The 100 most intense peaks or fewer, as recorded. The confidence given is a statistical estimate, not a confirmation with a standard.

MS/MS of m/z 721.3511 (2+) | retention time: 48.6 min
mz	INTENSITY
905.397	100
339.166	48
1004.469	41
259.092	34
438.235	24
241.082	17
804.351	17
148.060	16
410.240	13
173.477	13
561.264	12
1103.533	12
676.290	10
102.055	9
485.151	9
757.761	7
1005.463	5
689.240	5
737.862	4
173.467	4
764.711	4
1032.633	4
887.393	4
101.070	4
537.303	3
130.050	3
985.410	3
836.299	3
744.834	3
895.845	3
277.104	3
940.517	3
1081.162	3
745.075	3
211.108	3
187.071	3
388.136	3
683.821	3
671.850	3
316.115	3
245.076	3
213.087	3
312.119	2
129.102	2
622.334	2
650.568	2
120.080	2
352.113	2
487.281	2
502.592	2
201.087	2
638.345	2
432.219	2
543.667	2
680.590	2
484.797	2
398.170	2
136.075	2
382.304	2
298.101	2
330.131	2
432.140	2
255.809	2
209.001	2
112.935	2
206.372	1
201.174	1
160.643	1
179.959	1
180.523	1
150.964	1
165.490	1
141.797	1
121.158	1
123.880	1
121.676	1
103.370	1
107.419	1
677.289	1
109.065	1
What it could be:
- (-17.03)-QVQVVTQDEREQ (confidence 0.99)
PTMs: cyclisation to pyroglutamate on the N-terminus
Molecular formula: C59H96N18O24
Calculated mass: 1440.6845 Da
Cleavages seen: 8 of 11
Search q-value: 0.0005
Source protein: OX-2 membrane glycoprotein (CD200, P41217)
Organism: Homo sapiens
Neutral mass: 1440.688 Da
Order not fixed by the main ion series: Q1-V2, R10-Q12
Fragment annotation: 905.40 [y7]; 339.17 [b3]; 1004.47 [y8]; 259.09 [y2-17]; 438.24 [b4]; 804.35 [y6]; 410.24 [a4]; 561.26 [y4]; 1103.53 [y9]; 676.29 [y5]; 102.06 [imm E]; 887.39 [y7-18]; 101.07 [imm Q]; 537.30 [b5]; 130.05 [y1-17]; 211.11 [b2]; 245.08 [internal DE]; 638.35 [b6]; 432.22 [y3]; 677.29 [y5 13C]

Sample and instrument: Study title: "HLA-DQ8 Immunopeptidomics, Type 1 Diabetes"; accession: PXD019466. The sample derives from Homo sapiens. Cells lysed, HLA-DQ purified with anti-DQ antibody (SPV-L3), peptides eluted with acetic acid, RP-HPLC fractionated, concatenated fractions analysed by nanoLC on Orbitrap Fusion, data-dependent acquisition. Experimental condition: material: B lymphoblastoid cells (EBV-transformed), HLA-DQ8 immunopurified peptides; extract: anti-HLA-DQ immunoaffinity, acid elution. Keep in mind that nobody digested this sample with a protease before measuring it. What were the spectra measured on? Orbitrap Fusion.